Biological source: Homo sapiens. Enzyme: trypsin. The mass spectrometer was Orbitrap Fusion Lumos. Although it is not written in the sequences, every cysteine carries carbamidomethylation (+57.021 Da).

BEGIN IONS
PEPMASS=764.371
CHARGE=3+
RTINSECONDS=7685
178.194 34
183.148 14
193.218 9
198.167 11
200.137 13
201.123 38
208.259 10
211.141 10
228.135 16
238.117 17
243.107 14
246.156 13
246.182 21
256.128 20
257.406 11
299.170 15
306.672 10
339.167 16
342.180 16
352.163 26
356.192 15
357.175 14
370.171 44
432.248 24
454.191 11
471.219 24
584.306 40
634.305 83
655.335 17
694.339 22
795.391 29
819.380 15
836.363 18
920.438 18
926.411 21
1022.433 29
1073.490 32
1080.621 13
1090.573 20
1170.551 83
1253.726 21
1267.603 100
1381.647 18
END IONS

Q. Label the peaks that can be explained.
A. y2 (246.182); y4 (432.248); y6 (694.339); y7 (795.391); y9 (1073.490); y10 (1170.551); y11 (1267.603); y11++ (634.305); y12 (1381.647); b3 (357.175); b4 (471.219); b5 (584.306); b6 (655.335); b3-H2O (339.167); b4-NH3 (454.191); a2 (201.123); int. NL (228.135); int. PGT-H2O (238.117); int. QN (243.107); int. PGT (256.128); int. NLA (299.170); int. PPF (342.180); int. LQN (356.192); int. PGTN (370.171)

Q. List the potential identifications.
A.
  DLQNLAPGTNPPFMTFDGEVK | 0.99

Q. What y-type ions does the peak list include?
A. y2, y4, y6, y7, y9, y10, y11 and y12.

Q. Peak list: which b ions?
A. b3, b4, b5 and b6.

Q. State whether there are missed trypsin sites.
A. There are none.